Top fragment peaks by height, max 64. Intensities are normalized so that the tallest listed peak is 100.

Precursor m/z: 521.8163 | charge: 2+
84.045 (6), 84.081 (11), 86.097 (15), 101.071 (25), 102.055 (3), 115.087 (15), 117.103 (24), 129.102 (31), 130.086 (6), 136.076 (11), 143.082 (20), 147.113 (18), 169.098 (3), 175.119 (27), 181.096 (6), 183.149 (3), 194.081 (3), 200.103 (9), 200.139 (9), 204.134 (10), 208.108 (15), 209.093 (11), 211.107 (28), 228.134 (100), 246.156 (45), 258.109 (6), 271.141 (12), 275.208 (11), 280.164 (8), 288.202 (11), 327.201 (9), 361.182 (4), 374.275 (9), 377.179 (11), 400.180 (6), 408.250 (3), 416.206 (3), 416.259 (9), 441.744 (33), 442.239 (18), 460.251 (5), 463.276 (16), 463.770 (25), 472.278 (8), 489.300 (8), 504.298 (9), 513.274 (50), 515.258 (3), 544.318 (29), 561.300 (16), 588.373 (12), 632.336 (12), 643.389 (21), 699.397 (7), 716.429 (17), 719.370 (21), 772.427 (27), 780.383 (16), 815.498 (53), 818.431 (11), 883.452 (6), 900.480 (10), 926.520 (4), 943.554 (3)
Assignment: VQVQVDVKK
Match probability: 0.99
Next best: none found
Mods: none; Formula: C46H83N13O14; Mass error: -0.2 ppm; Backbone bonds with an ion: 8 of 8; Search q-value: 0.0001; Taxon: Psylliodes chrysocephalus; Observed mass: 1041.618 Da; Residues the ladder does not order: none
Peaks accounted for:
84.045 6 imm(Q-NH3)
84.081 11 imm(K-NH3)
86.097 15 ?
101.071 25 imm(Q)
102.055 3 ?
115.087 15 ?
117.103 24 ?
129.102 31 y1-H2O
130.086 6 y1-NH3
136.076 11 ?
143.082 20 ?
147.113 18 y1
169.098 3 ?
175.119 27 ?
181.096 6 ?
183.149 3 ?
194.081 3 ?
200.103 9 ?
200.139 9 a2
204.134 10 ?
208.108 15 ?
209.093 11 ?
211.107 28 b2-NH3
228.134 100 b2
246.156 45 ?
258.109 6 ?
271.141 12 ?
275.208 11 y2
280.164 8 ?
288.202 11 ?
327.201 9 b3
361.182 4 ?
374.275 9 y3
377.179 11 ?
400.180 6 ?
408.250 3 y7++
416.206 3 ?
416.259 9 ?
441.744 33 ?
442.239 18 ?
460.251 5 ?
463.276 16 y8-H2O++
463.770 25 y8-NH3++
472.278 8 y8++
489.300 8 y4
504.298 9 ?
513.274 50 ?
515.258 3 ?
544.318 29 ?
561.300 16 ?
588.373 12 y5
632.336 12 ?
643.389 21 ?
699.397 7 y6-NH3
716.429 17 y6
719.370 21 ?
772.427 27 ?
780.383 16 ?
815.498 53 y7
818.431 11 ?
883.452 6 ?
900.480 10 ?
926.520 4 y8-NH3
943.554 3 y8
Looks chimeric with: QPVSATVDAR, 2+, precursor 522.28. Ions: y1 175.119, y2 246.156, y3 361.182, y4 460.251, y5 561.300, y6 632.336, y7 719.370, y8 818.431

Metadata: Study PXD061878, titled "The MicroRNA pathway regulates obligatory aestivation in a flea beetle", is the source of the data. Organism of origin: Psylliodes chrysocephalus. Protein cleavage by trypsin. The peptide ions were fragmented by HCD; the mass spectrometer was Q Exactive.